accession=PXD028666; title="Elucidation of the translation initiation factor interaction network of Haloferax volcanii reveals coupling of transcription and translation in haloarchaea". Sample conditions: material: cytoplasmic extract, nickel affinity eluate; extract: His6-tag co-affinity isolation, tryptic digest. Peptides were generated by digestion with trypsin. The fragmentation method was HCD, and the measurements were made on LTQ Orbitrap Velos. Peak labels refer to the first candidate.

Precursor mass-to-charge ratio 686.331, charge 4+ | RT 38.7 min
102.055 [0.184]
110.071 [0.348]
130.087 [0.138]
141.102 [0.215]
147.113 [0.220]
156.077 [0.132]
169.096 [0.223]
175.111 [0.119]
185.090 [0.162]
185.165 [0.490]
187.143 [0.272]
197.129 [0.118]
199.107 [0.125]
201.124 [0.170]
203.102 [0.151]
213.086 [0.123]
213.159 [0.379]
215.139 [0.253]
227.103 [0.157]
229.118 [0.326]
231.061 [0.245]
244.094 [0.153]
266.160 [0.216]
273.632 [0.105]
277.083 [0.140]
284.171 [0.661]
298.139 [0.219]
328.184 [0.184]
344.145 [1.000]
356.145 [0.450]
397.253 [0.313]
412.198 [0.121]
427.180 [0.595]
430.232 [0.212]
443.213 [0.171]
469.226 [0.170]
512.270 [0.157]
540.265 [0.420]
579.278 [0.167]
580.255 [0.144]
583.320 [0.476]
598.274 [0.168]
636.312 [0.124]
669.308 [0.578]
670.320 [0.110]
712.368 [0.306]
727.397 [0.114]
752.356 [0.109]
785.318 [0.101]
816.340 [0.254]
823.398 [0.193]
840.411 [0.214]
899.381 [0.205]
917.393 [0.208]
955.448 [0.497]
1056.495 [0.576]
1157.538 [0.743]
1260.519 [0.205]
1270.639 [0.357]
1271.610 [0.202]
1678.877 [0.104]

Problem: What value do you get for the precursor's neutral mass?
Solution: 2741.295 Da [(m/z − 1.00728) × 4].

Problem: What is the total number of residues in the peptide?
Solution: Its length is 24 residues.

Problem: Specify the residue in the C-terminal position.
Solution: K, that is, lysine.

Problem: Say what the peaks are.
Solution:
ion	m/z
E immonium	102.055
H immonium	110.071
y1-NH3+	130.087
a2+	141.102
y1+	147.113
b2+	169.096
internal TT-H2O	185.090
internal LV-CO	185.165
internal TL-CO	187.143
internal TL-H2O	197.129
internal PE-CO	199.107
internal LD-CO	201.124
internal TT	203.102
internal LV	213.159
internal TL	215.139
internal PE	227.103
internal LD	229.118
internal DD	231.061
internal DQ	244.094
y2-H2O+	266.160
internal EM[Oxidation]	277.083
y2+	284.171
b3+	298.139
internal DLV	328.184
internal LDD	344.145
internal PEE	356.145
y3+	397.253
y7-NH3++	412.198
b4+	427.180
internal DDLV	443.213
y8-H2O++	469.226
a5+	512.270
b5+	540.265
y10++	579.278
y5+	583.320
internal PEEIE	598.274
b6+	669.308
y6+	712.368
b7+	816.340
y7-NH3+	823.398
y7+	840.411
b8-H2O+	899.381
b8+	917.393
y8+	955.448
y9+	1056.495
y10+	1157.538
b11+	1260.519
y11+	1270.639

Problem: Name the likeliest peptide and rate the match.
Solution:
- APEEIEM[Oxidation]TLDDLVLTTDQEGEIHK: 95%

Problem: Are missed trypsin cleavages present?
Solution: None present.

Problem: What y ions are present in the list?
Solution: y1, y2, y3, y5, y6, y7, y8, y9, y10 and y11.